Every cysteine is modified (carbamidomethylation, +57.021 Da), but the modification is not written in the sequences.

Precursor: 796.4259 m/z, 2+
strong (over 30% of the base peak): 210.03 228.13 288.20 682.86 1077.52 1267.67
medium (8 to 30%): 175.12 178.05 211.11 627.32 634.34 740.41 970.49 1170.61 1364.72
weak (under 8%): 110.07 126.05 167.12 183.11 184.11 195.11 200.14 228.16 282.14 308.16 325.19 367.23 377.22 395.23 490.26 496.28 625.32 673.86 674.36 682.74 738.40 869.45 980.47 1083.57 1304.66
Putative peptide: LNPPSITELHSDLR
Chance of being right: 99%
Theoretical neutral mass: 1590.8366 Da; Error: +0.4 ppm; Explained intensity: 80%; Bond coverage: 11 of 13; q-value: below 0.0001; Source protein: Uncharacterized protein (LtaPh_3658400, A0A640L1K6); Position in protein: 246-259; Species: Leishmania tarentolae
Fragment assignments: y1 at 175.12 | y2 at 288.20 | y4 at 490.26 | y5 at 627.32 | y6 at 740.41 | y7 at 869.45 | y8 at 970.49 | y9 at 1083.57 | y10 at 1170.61 | y11 at 1267.67 | y11++ at 634.34 | y12 at 1364.72 | y12++ at 682.86 | b2 at 228.13 | b3 at 325.19 | y12-H2O++ at 673.86 | b2-NH3 at 211.11 | b3-NH3 at 308.16 | a2 at 200.14 | int. PP-CO at 167.12 | int. PP at 195.11 | int. PPS at 282.14 | int. PPSI at 395.23 | int. PPSIT at 496.28 | int. PPSITE at 625.32 | imm(H) at 110.07 | y12-H2O++ iso1 at 674.36

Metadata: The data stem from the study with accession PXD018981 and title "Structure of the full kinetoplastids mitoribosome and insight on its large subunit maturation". Organisms in this study: Leishmania tarentolae and Trypanosoma cruzi cruzi. Proteins were digested with trypsin. Peptides were fragmented with HCD and the spectra were recorded on Q Exactive.